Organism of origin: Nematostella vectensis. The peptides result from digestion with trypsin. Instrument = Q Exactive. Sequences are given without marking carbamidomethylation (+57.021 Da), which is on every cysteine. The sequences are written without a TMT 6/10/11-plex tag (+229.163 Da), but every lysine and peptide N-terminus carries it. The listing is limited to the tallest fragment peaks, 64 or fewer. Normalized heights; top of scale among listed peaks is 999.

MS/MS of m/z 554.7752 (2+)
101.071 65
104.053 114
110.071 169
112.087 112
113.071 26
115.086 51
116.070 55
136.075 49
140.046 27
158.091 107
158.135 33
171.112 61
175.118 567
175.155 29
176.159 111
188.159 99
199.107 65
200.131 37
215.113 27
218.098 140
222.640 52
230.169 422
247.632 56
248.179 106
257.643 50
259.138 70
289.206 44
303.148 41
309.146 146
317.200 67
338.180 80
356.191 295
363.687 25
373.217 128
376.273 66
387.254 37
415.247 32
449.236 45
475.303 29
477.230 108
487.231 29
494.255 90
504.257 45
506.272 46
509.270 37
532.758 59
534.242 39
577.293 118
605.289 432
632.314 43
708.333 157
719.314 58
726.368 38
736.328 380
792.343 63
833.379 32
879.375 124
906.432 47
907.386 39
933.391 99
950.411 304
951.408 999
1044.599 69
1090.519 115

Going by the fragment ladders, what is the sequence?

A neutral mass of 1107.536 Da follows from the precursor at m/z 554.7752 with charge 2+.

y-ion series, C-terminus onward, starting at 19.018 (water plus a proton):
y1 175.118: +156.100 = R
y3 373.217: +198.099 = tentatively P + T, order unknown
y4 504.257: +131.040 = M
y5 632.314: +128.057 = Q
y6 792.343: +160.029 = C(+57.02)
Interval from the last y ion to the full peptide (MH+): 316.20 = S with the terminal +229.16

b ladder, read from the N-terminal end, beginning with a proton (1.007):
b1 317.200: +316.193 = S with the terminal +229.16
b2 477.230: +160.030 = C(+57.02)
b3 605.289: +128.059 = Q
b4 736.328: +131.039 = M
b5 833.379: +97.051 = P
What is left from the last b ion to MH+ less water: 257.15 = tentatively R + T, order unknown

Across the two ladders, b 833.379 to the complement of y 175.118: 101.05 = T

So the match is SCQMPTR, and its mass works out to 1107.537 Da.

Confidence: confident
Annotated peaks:
  175.118 y1
  373.217 y3
  504.257 y4
  632.314 y5
  792.343 y6
  317.200 b1
  477.230 b2
  605.289 b3
  736.328 b4
  833.379 b5
  158.091 y1-NH3
  259.138 y2-NH3
  356.191 y3-NH3
  487.231 y4-NH3
  289.206 a1
  449.236 a2
  577.293 a3
  708.333 a4
  101.071 imm Q
  104.053 imm M
  112.087 imm R-NH3
  230.169 tag ion